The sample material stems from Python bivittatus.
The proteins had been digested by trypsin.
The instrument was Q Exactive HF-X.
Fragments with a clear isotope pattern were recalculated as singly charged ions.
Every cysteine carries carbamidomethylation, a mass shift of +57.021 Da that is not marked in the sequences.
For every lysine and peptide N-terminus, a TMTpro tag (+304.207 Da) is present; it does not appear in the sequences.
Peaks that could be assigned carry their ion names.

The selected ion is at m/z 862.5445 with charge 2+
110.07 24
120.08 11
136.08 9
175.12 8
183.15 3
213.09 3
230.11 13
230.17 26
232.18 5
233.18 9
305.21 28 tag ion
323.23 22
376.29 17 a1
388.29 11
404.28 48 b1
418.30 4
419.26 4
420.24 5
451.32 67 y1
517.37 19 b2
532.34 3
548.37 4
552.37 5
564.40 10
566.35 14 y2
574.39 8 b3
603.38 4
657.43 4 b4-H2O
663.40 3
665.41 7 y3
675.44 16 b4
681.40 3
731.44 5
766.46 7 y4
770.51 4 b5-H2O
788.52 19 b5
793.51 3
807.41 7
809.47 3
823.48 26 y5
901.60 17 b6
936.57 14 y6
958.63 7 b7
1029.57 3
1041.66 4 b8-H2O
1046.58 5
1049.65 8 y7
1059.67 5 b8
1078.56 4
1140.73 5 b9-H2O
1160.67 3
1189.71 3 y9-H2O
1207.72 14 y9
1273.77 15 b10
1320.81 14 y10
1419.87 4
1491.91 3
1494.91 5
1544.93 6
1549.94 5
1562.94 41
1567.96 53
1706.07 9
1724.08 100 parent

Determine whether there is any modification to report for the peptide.
No, none to report.

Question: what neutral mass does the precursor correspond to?
Neutral mass = 2 × (m/z − 1.00728) = 1723.074 Da.

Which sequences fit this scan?
VIGTLLGTVDK
Estimated confidence: confident

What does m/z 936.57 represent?
m/z: 936.57 | Ion: y6 | Description: the last 6 residues (LGTVDK), charge 1+

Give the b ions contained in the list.
b1, b2, b3, b4, b5, b6, b7, b8 and b10.